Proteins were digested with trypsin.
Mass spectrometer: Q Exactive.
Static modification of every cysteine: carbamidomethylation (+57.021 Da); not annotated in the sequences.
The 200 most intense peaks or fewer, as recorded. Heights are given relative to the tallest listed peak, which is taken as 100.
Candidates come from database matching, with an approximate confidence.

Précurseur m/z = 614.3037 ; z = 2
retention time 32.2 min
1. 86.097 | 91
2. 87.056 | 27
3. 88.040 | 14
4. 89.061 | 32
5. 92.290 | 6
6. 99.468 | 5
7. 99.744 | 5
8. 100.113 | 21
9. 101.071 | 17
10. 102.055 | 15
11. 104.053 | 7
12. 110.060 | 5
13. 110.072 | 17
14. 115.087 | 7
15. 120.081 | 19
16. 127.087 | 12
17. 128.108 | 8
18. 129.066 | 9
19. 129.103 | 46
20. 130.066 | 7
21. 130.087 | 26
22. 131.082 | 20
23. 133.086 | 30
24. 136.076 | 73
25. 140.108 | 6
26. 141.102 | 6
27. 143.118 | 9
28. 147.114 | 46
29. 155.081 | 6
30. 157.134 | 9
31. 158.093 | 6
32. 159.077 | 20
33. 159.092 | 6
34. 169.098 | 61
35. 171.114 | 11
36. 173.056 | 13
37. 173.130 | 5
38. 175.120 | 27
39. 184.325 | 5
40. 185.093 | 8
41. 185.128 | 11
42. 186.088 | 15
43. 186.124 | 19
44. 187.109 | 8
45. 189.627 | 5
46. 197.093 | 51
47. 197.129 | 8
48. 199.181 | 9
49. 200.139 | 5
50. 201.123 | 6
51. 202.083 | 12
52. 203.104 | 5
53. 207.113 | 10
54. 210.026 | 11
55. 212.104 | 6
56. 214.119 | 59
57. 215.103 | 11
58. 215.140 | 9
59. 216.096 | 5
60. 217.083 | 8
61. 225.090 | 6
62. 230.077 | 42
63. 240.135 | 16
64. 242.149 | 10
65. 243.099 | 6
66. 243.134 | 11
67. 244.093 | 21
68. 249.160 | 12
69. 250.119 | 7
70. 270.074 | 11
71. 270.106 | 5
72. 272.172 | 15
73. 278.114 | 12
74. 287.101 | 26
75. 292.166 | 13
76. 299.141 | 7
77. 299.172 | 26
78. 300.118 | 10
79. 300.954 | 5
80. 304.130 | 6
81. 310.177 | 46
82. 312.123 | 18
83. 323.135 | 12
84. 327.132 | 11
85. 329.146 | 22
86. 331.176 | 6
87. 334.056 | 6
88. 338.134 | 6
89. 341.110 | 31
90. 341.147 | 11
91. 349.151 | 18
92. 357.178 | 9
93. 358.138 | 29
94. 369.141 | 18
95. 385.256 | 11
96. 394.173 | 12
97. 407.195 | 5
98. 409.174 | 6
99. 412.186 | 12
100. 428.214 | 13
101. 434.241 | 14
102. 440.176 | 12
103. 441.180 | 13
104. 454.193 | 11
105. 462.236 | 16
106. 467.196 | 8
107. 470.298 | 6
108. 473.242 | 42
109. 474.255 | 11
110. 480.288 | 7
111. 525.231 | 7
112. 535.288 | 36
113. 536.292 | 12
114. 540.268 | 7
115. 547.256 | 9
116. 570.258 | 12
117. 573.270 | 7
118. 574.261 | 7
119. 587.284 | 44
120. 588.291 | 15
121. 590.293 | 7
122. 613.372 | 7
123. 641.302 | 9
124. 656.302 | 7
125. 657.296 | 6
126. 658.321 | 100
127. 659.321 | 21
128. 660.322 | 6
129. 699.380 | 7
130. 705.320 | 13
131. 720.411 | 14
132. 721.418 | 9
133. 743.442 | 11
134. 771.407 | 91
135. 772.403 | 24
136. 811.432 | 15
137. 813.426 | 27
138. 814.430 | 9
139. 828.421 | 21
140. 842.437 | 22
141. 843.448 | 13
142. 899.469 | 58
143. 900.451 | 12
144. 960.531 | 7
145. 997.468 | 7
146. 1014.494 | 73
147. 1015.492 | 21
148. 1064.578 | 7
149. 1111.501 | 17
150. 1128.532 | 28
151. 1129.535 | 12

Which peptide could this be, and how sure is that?
VNN[Deamidated]GALANYYK - confident, 99%

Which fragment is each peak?
mz,ion
147.114,y1+
310.177,y2+
473.242,y3+
587.284,y4+
658.321,y5+
771.407,y6+
842.437,y7+
899.469,y8+
1014.494,y9+
1128.532,y10+
214.119,b2+
329.146,b3+
129.103,y1-H2O+
130.087,y1-NH3+
292.166,y2-H2O+
570.258,y4-NH3+
641.302,y5-NH3+
997.468,y9-NH3+
1111.501,y10-NH3+
197.093,b2-NH3+
312.123,b3-NH3+
369.141,b4-NH3+
440.176,b5-NH3+
186.124,a2+
101.071,GA-CO internal
129.066,GA internal
157.134,AL-CO internal
158.093,AN-CO internal
173.056,N[Deamidated]G internal
185.128,AL internal
186.088,AN internal
202.083,NN[Deamidated]-CO internal
230.077,NN[Deamidated] internal
242.149,GAL internal
244.093,N[Deamidated]GA internal
250.119,NY-CO internal
278.114,NY internal
287.101,NN[Deamidated]G internal
299.172,LAN internal
349.151,ANY internal
357.178,N[Deamidated]GAL internal
358.138,NN[Deamidated]GA internal
441.180,NYY internal
462.236,LANY internal
86.097,Imm-L/I
87.056,Imm-N
136.076,Imm-Y
588.291,y4+ M+1
659.321,y5+ M+1
660.322,y5+ M+2
772.403,y6+ M+1
843.448,y7+ M+1
1015.492,y9+ M+1
1129.535,y10+ M+1